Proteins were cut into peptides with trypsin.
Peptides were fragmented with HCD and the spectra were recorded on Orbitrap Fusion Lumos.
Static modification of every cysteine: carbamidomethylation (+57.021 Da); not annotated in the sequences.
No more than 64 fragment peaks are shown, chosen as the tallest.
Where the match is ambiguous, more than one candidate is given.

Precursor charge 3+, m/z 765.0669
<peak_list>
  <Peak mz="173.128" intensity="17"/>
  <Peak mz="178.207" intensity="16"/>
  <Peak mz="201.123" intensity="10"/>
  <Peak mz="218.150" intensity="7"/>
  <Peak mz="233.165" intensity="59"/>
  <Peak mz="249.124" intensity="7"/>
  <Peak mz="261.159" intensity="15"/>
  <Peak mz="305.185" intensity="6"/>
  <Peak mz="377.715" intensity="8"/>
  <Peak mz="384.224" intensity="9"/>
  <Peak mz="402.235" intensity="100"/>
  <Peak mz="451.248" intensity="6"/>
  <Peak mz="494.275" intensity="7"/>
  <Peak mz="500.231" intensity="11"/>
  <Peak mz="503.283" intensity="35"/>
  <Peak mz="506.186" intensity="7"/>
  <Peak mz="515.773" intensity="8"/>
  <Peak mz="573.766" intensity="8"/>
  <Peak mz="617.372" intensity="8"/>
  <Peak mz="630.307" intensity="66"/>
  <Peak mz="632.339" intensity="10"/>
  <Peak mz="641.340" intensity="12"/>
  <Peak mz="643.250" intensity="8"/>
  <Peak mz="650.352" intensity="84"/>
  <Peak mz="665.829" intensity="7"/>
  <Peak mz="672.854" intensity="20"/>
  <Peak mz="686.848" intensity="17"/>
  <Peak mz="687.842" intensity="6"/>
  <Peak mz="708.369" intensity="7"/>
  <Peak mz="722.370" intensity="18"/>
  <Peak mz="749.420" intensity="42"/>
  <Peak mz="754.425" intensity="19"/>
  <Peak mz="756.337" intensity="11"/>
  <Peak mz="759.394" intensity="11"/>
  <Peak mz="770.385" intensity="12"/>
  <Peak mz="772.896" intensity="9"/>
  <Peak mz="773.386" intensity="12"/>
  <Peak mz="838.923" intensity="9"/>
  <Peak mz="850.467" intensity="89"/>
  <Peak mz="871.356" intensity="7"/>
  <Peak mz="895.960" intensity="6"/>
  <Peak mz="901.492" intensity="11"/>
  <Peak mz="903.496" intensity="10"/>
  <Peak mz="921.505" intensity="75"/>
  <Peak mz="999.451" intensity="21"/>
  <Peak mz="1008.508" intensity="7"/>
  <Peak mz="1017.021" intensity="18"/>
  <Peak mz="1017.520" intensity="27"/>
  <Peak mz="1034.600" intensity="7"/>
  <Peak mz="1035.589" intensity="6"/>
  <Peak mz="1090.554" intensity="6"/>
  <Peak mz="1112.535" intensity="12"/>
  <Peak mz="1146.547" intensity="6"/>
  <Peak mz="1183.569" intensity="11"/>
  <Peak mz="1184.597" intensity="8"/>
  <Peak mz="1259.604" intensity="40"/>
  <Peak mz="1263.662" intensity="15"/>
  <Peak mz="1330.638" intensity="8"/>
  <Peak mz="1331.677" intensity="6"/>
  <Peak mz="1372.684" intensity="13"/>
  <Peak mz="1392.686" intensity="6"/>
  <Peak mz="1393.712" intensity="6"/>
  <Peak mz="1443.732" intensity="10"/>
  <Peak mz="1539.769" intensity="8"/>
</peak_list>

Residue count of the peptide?
A total of 21 residues.

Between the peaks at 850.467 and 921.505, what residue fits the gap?
Delta = 71.038; match: alanine (A) (residue mass 71.037).

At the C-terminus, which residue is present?
Lysine, i.e. K.

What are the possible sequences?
{"LFKDIHFEGGDIATVFTPSAK": "high"}

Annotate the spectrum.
[(218.150, "y2"), (305.185, "y3"), (402.235, "y4"), (503.283, "y5"), (650.352, "y6"), (749.420, "y7"), (850.467, "y8"), (921.505, "y9"), (1034.600, "y10"), (1263.662, "y13"), (632.339, "y13(2+)"), (1392.686, "y14"), (1539.769, "y15"), (770.385, "y15(2+)"), (838.923, "y16(2+)"), (1017.021, "y19(2+)"), (1090.554, "y20(2+)"), (261.159, "b2"), (617.372, "b5"), (754.425, "b6"), (377.715, "b6(2+)"), (901.492, "b7"), (451.248, "b7(2+)"), (515.773, "b8(2+)"), (1259.604, "b11"), (630.307, "b11(2+)"), (1372.684, "b12"), (686.848, "b12(2+)"), (1443.732, "b13"), (722.370, "b13(2+)"), (772.896, "b14(2+)"), (895.960, "b16(2+)"), (201.123, "y2-NH3"), (384.224, "y4-H2O"), (903.496, "y9-H2O"), (687.842, "y14-H2O(2+)"), (1008.508, "y19-NH3(2+)"), (233.165, "a2"), (759.394, "precursor-NH3(3+)"), (249.124, "int FT"), (494.275, "int KDIH"), (1017.520, "y19(2+) M+1")]

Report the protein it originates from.
Coagulation factor XI (F11, F6PJ95), residues 24 to 44; the same sequence is also encoded elsewhere (other genes: 1).